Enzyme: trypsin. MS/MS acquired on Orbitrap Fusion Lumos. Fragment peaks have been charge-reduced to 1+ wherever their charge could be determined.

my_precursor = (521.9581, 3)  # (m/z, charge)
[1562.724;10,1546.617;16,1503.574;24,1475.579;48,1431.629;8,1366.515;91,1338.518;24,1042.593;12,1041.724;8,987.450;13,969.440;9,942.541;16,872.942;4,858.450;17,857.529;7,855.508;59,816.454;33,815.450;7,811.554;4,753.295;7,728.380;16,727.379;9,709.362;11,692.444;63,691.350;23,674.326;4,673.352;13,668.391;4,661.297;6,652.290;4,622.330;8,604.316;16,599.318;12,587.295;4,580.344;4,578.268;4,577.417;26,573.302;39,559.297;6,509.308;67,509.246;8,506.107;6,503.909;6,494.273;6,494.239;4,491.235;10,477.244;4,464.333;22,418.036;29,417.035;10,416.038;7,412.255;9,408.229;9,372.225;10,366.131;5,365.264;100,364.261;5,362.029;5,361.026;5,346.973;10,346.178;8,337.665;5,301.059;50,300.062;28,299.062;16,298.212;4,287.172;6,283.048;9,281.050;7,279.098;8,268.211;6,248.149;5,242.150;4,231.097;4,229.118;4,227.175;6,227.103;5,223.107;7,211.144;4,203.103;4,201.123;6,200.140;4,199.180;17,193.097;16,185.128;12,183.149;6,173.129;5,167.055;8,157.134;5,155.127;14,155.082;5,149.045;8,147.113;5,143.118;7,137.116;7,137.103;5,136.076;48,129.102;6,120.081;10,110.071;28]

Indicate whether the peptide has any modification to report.
Yes, specifically a heavy SILAC label on K2 and a heavy SILAC label on K13.

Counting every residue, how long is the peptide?
The peptide has 13 residues.

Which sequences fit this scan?
- EK[Label:13C(6)15N(2)]ENLSYDLVPLK[Label:13C(6)15N(2)] (prob. 99%)

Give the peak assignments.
{"y1 +K[Label:13C(6)15N(2)]": 155.13, "y2 +L": 268.21, "y3 +P": 365.26, "y4 +V": 464.33, "y5 +L": 577.42, "y6 +D": 692.44, "y7 +Y": 855.51, "y8 +S": 942.54, "b4": 509.25, "b5 +L": 622.33, "b6 +S": 709.36, "b8 +YD": 987.45, "y1-H2O": 137.12, "b2-H2O": 248.15, "b4-H2O": 491.24, "b5-H2O": 604.32, "b6-H2O": 691.35, "b6-H2O++": 346.18, "b8-H2O": 969.44, "internal-SYD": 366.13, "imm. Y": 136.08}